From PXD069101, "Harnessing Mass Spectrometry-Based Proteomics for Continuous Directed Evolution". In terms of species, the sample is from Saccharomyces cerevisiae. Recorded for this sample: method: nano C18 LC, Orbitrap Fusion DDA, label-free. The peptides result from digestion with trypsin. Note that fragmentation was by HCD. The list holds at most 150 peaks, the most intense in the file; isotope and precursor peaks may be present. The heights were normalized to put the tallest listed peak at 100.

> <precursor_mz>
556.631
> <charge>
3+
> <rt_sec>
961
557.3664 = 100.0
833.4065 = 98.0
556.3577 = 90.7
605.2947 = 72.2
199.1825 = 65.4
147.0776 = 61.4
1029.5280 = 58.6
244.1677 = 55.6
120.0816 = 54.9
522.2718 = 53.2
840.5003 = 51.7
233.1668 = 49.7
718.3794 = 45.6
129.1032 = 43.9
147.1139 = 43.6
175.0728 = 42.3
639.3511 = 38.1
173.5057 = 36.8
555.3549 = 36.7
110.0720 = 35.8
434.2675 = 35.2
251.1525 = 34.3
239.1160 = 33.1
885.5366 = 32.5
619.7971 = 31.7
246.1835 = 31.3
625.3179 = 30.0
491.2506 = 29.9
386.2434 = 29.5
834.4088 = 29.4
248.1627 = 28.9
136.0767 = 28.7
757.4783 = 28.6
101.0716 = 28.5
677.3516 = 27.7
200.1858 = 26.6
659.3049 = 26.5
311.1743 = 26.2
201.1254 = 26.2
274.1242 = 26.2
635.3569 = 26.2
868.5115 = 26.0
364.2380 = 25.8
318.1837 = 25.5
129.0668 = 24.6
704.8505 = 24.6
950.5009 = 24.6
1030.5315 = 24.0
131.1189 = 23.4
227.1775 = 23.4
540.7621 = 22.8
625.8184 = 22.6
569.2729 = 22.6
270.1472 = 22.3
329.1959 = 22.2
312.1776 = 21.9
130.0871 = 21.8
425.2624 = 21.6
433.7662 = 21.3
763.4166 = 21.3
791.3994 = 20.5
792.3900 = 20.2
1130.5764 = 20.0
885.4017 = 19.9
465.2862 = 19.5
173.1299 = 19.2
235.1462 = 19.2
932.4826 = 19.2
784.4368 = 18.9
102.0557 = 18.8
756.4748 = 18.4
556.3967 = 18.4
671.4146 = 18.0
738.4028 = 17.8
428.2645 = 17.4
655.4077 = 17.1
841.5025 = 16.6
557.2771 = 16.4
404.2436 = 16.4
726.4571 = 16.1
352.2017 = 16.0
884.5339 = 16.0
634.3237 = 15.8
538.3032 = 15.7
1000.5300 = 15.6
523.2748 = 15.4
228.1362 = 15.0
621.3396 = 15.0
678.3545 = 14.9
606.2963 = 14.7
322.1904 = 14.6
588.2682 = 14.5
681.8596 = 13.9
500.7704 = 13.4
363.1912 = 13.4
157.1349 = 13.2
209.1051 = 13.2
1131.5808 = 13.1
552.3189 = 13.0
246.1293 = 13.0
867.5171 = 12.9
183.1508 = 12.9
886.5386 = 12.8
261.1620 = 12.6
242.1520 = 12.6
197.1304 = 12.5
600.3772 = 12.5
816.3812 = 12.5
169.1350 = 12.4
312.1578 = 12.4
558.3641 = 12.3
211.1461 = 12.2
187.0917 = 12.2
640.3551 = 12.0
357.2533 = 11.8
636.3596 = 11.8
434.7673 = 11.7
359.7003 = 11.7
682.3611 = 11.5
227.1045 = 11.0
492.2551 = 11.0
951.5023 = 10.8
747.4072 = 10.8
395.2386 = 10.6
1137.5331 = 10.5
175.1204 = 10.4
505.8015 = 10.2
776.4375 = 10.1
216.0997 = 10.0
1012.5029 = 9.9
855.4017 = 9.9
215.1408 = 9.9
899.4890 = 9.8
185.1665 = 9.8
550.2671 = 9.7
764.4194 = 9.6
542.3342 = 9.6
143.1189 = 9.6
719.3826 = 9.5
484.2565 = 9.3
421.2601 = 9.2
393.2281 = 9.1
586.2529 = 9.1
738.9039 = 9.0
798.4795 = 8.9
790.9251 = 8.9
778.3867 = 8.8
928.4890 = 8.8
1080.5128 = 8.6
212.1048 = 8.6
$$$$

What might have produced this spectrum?
SSLLHTPVDLNNETK
P(correct): 99%

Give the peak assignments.
102.0557 = immonium E | 110.0720 = immonium H | 129.1032 = y1-H2O | 130.0871 = y1-NH3 | 147.0776 = a2 | 147.1139 = y1 | 175.0728 = b2 | 246.1293 = y4++ | 248.1627 = y2 | 270.1472 = b3-H2O | 311.1743 = b6-H2O++ | 312.1578 = internal PVD | 352.2017 = internal LHT | 359.7003 = b7-H2O++ | 364.2380 = internal LLH | 465.2862 = internal LLHT | 491.2506 = y4 | 492.2551 = y4 isotope | 538.3032 = b5 | 588.2682 = y5-NH3 | 605.2947 = y5 | 606.2963 = y5 isotope | 621.3396 = b6-H2O | 625.3179 = y11-H2O++ | 625.8184 = y11-H2O++ isotope | 634.3237 = y11++ | 639.3511 = b6 | 640.3551 = b6 isotope | 681.8596 = y12-H2O++ | 682.3611 = y12-H2O++ isotope | 718.3794 = y6 | 719.3826 = y6 isotope | 738.4028 = y13-H2O++ | 738.9039 = y13-H2O++ isotope | 747.4072 = y13++ | 790.9251 = y14++ | 816.3812 = y7-NH3 | 833.4065 = y7 | 834.4088 = y7 isotope | 932.4826 = y8 | 950.5009 = b9 | 951.5023 = b9 isotope | 1012.5029 = y9-NH3 | 1029.5280 = y9 | 1030.5315 = y9 isotope | 1130.5764 = y10 | 1131.5808 = y10 isotope

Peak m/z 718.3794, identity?
At m/z 718.3794: y6, corresponding to the last 6 residues (LNNETK), charge 1+.

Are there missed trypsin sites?
Zero.

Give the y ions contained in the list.
y1, y2, y4, y5, y6, y7, y8, y9, y10, y11, y13 and y14.